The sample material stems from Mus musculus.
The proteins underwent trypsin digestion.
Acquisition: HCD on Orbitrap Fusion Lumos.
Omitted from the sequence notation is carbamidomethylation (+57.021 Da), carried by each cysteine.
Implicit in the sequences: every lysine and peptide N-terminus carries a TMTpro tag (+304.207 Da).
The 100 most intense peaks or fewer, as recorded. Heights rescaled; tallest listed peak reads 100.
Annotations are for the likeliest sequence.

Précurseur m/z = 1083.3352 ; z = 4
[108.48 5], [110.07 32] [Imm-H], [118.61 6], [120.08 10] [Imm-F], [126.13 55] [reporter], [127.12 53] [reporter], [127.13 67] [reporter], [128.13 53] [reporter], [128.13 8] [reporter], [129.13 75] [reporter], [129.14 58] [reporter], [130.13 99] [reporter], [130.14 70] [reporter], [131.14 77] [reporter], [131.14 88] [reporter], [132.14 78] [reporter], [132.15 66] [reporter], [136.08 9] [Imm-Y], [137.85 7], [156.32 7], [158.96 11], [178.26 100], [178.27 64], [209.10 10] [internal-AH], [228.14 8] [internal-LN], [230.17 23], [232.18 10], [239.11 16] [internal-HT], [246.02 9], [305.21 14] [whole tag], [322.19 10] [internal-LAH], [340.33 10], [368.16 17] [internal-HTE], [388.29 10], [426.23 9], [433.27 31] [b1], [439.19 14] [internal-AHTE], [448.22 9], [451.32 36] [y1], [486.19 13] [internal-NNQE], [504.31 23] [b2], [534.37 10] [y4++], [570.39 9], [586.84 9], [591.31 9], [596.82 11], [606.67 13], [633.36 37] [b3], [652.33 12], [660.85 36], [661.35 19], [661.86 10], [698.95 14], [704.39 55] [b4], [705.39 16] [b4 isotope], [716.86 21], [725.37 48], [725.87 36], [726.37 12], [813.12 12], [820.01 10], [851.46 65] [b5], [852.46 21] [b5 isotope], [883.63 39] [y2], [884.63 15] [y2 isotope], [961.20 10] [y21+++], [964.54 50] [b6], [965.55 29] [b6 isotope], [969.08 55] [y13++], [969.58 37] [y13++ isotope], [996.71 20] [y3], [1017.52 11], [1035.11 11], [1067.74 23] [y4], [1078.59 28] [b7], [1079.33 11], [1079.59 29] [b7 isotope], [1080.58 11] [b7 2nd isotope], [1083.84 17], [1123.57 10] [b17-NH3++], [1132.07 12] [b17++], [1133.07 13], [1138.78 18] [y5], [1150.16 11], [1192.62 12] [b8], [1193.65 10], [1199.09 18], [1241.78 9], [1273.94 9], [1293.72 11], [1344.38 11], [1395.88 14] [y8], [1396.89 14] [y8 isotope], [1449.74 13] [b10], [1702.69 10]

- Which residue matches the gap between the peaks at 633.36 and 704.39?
  The two peaks differ by 71.03; this matches alanine (A), residue mass 71.04.

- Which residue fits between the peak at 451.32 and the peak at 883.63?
  They sit 432.31 apart, and that matches lysine (K) with a TMTpro tag (residue mass 432.30).

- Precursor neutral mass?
  4329.312 Da, where the mass equals 4 times (m/z − 1.00728).

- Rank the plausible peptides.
  QAEAFLNNQEYVLAHTEMPTTLEGAEAAIKK (confidence 99%)

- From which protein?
  Spectrin beta chain, non-erythrocytic 1 (Sptbn1, Q62261), residues 1180 to 1210.